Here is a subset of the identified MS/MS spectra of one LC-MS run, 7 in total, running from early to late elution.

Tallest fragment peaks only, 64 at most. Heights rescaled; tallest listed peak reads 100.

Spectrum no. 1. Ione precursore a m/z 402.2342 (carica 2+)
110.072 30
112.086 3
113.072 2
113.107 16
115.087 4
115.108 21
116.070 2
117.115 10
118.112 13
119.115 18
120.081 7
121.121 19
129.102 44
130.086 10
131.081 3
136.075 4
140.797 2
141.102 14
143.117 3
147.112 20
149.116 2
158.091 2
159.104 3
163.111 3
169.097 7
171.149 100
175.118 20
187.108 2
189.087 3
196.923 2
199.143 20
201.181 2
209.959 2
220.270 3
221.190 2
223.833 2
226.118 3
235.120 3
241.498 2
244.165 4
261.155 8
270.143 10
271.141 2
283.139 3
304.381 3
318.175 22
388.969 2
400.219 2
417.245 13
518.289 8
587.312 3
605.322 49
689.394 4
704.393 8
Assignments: 147.11 y1 +K, 261.16 y2 +N, 318.18 y3 +G, 417.25 y4 +V, 518.29 y5 +T, 605.32 y6 +S, 704.39 y7 +V, 199.14 b2 +VV, 129.10 y1-18, 130.09 y1-17, 400.22 y4-17, 587.31 y6-18, 171.15 a2, 169.10 VS-18 internal, 187.11 VS internal, 189.09 ST internal, 271.14 VGN internal
Best hit: VVSTVGNK (confidence 99%)
Modifications: none
Molecular formula: C34H62N10O12
Calculated monoisotopic mass: 802.4549 Da
Cleavages seen: 7 of 7
Precursor neutral mass: 802.454 Da

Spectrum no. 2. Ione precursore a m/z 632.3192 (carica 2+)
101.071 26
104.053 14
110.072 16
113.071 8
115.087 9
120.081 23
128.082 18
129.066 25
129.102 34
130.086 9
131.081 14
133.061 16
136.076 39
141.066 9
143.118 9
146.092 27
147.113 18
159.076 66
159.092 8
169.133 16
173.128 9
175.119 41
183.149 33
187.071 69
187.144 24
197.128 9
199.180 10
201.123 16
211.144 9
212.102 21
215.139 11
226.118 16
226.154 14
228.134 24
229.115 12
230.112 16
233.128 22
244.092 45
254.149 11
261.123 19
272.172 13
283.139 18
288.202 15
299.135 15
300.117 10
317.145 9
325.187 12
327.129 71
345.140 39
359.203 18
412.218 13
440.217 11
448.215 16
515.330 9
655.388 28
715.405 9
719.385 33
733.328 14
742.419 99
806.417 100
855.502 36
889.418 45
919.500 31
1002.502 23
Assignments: 175.12 y1 +R, 288.20 y2 +L, 515.33 y4 +NI, 719.39 y6 +GM[+15.9949], 806.42 y7 +S, 919.50 y8 +I, 187.07 b2 +DA, 244.09 b3 +G, 345.14 b4 +T, 655.39 y6-64, 742.42 y7-64, 855.50 y8-64, 327.13 b4-18, 440.22 b5-18, 159.08 a2, 317.15 a4, 212.10 AGT-18 internal, 230.11 AGT internal, 104.05 imm M
Best hit: DAGTISGM[+15.9949]NILR (confidence 99%)
Modifications: oxidation on M8
Molecular formula: C51H90N16O19S
Calculated monoisotopic mass: 1262.6289 Da
Cleavages seen: 8 of 11
Precursor neutral mass: 1262.624 Da

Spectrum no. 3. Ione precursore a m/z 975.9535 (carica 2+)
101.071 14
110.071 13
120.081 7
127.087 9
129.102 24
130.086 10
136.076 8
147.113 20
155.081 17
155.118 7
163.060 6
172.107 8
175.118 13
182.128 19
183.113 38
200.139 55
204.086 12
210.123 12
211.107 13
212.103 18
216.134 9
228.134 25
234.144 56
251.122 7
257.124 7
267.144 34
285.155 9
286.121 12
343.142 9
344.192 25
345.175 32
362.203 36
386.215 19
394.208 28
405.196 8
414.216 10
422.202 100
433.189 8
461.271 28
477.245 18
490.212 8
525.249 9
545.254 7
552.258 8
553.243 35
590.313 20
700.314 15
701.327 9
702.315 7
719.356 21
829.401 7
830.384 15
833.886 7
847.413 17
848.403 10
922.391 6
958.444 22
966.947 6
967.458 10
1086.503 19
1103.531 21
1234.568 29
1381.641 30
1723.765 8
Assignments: 147.11 y1 +K, 234.14 y2 +S, 362.20 y3 +Q, 461.27 y4 +V, 590.31 y5 +E, 719.36 y6 +E, 847.41 y7 +Q, 1103.53 y9 +QQ, 1234.57 y10 +M, 1381.64 y11 +F, 833.89 y14^2 +PGM, 1723.77 y15 +G, 228.13 b2 +QV, 285.16 b3 +G, 129.10 y1-18, 130.09 y1-17, 216.13 y2-18, 344.19 y3-18, 345.18 y3-17, 829.40 y7-18, 210.12 b2-18, 211.11 b2-17, 267.14 b3-18, 422.20 b5-17, 552.26 b6-18, 553.24 b6-17, 700.31 b7-17, 101.07 a1, 200.14 a2, 966.95 precursor-18^2, 127.09 GP-28 internal, 155.08 GP internal, 212.10 GPG internal, 257.12 QQ internal, 286.12 PGM internal, 343.14 GPGM internal, 433.19 PGMF internal, 120.08 imm F
Best hit: QVGPGMFMQQQEEVQSK (confidence 99%)
Modifications: none
Molecular formula: C82H131N23O28S2
Calculated monoisotopic mass: 1949.8975 Da
Cleavages seen: 12 of 16
Precursor neutral mass: 1949.892 Da

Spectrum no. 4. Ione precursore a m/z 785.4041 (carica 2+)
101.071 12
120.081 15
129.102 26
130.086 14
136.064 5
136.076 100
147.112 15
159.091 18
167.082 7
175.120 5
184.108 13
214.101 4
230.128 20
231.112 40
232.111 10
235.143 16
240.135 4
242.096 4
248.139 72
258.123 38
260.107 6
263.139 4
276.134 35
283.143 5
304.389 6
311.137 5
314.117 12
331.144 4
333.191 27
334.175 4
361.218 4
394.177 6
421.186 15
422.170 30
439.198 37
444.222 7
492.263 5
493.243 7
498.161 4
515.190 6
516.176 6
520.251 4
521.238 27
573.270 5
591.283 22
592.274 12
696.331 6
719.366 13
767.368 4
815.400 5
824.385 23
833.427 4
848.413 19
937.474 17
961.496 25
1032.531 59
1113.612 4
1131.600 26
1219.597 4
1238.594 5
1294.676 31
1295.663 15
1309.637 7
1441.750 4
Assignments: 147.11 y1 +K, 333.19 y2 +W, 591.28 y4 +EE, 719.37 y5 +K, 848.41 y6 +E, 961.50 y7 +I, 1032.53 y8 +A, 1131.60 y9 +V, 1294.68 y10 +Y, 1441.75 y11 +F, 276.13 b2 +QF, 439.20 b3 +Y, 129.10 y1-18, 130.09 y1-17, 444.22 y3-18, 573.27 y4-18, 258.12 b2-18, 421.19 b3-18, 422.17 b3-17, 520.25 b4-18, 521.24 b4-17, 592.27 b5-17, 833.43 b7-18, 1219.60 b10-18, 101.07 a1, 248.14 a2, 235.14 YV-28 internal, 263.14 YV internal, 283.14 FY-28 internal, 311.14 FY internal, 334.18 YVA internal, 120.08 imm F, 136.08 imm Y, 159.09 imm W
Best hit: QFYVAIEKEEWK (confidence 99%)
Modifications: none
Molecular formula: C75H108N16O21
Calculated monoisotopic mass: 1568.7875 Da
Cleavages seen: 10 of 11
Precursor neutral mass: 1568.794 Da

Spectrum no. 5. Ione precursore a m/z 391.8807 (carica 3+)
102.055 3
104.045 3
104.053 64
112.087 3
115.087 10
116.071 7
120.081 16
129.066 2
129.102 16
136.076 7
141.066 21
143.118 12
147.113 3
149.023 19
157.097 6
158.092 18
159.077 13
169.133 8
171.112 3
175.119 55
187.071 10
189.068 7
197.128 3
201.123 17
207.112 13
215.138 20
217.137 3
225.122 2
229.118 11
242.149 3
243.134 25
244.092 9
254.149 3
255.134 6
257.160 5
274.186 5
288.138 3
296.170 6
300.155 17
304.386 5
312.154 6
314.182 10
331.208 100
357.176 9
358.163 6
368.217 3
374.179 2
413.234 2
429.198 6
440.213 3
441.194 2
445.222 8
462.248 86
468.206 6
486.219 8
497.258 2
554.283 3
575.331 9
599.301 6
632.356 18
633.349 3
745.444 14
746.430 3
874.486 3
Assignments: 175.12 y1 +R, 274.19 y2 +V, 331.21 y3 +G, 462.25 y4 +M, 575.33 y5 +L, 632.36 y6 +G, 745.44 y7 +L, 874.49 y8 +E, 187.07 b2 +AD, 300.16 b3 +L, 429.20 b4 +E, 599.30 b6 +LG, 158.09 y1-17, 257.16 y2-17, 314.18 y3-17, 445.22 y4-17, 159.08 a2, 129.10 GV-28 internal, 143.12 LG-28 internal, 157.10 GV internal, 171.11 LG internal, 189.07 MG internal, 201.12 DL-28 internal, 215.14 LE-28 internal, 225.12 LE-18 internal, 229.12 DL internal, 243.13 LE internal, 288.14 MGV internal, 358.16 DLE internal, 102.06 imm E, 104.05 imm M, 112.09 imm R-17
Best hit: ADLELGLMGVR (confidence 99%)
Modifications: none
Molecular formula: C50H88N14O16S
Calculated monoisotopic mass: 1172.6223 Da
Cleavages seen: 9 of 10
Precursor neutral mass: 1172.620 Da

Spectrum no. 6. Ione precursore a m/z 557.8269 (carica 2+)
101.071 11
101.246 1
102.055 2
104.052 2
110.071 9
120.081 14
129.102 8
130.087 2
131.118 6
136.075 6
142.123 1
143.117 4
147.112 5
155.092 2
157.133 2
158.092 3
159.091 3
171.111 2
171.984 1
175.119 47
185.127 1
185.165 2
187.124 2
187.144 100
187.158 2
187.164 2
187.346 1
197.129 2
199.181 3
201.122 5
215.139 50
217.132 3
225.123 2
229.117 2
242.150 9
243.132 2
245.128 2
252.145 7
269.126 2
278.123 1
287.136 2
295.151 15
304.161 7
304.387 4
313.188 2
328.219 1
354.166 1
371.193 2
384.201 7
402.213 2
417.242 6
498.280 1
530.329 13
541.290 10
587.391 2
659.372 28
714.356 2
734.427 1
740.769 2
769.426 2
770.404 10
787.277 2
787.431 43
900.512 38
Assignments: 175.12 y1 +R, 304.16 y2 +E, 417.24 y3 +I, 530.33 y4 +L, 659.37 y5 +E, 787.43 y6 +Q, 900.51 y7 +I, 215.14 b2 +TL, 328.22 b3 +I, 158.09 y1-17, 287.14 y2-17, 769.43 y6-18, 770.40 y6-17, 197.13 b2-18, 187.14 a2, 225.12 EL-18 internal, 242.15 IQ internal, 243.13 EL internal, 371.19 IQE internal, 101.07 imm Q, 102.06 imm E
Best hit: TLIQELIER (confidence 99%)
Modifications: none
Molecular formula: C49H87N13O16
Calculated monoisotopic mass: 1113.6394 Da
Cleavages seen: 7 of 8
Precursor neutral mass: 1113.639 Da

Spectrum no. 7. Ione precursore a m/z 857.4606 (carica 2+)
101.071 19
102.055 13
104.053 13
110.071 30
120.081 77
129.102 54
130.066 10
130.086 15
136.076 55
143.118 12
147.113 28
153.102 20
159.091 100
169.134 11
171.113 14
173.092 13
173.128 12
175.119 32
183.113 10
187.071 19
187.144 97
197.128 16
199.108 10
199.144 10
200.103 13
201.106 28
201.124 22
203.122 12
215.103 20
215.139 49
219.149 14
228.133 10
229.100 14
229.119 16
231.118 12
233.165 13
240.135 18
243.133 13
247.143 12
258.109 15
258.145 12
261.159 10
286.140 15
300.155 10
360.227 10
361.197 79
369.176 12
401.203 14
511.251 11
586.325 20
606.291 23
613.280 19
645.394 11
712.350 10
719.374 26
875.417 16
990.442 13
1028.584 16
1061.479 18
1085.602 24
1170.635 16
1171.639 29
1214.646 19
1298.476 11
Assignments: 147.11 y1 +K, 360.23 y3 +NV, 606.29 y5 +MD, 719.37 y6 +I, 1028.58 y9 +PLV, 1085.60 y10 +G, 1214.65 y11 +E, 215.14 b2 +TI, 401.20 b4 +EG, 129.10 y1-18, 130.09 y1-17, 197.13 b2-18, 187.14 a2, 286.14 EGV internal, 300.16 IEG internal, 102.06 imm E, 104.05 imm M
Best hit: TIEGVEGPLVIMDNVK (confidence 99%)
Modifications: none
Molecular formula: C75H128N18O25S
Calculated monoisotopic mass: 1712.9019 Da
Cleavages seen: 9 of 15
Precursor neutral mass: 1712.907 Da

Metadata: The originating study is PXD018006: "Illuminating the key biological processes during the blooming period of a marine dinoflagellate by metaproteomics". The analysed material came from Prorocentrum donghaiense. Trypsin digestion, Strata-X C18 desalting, high-pH reversed-phase fractionation into 10 fractions, each analysed twice by nano-LC-MS/MS on a Q Exactive HF, data-dependent top-30 acquisition, label-free. Experimental condition: material: cells (field phytoplankton); setting: coastal sea, dinoflagellate bloom area; extract: tryptic peptides, high-pH reversed-phase fraction. Proteins were subjected to digestion with trypsin. How were the spectra acquired? On Q Exactive HF, using HCD.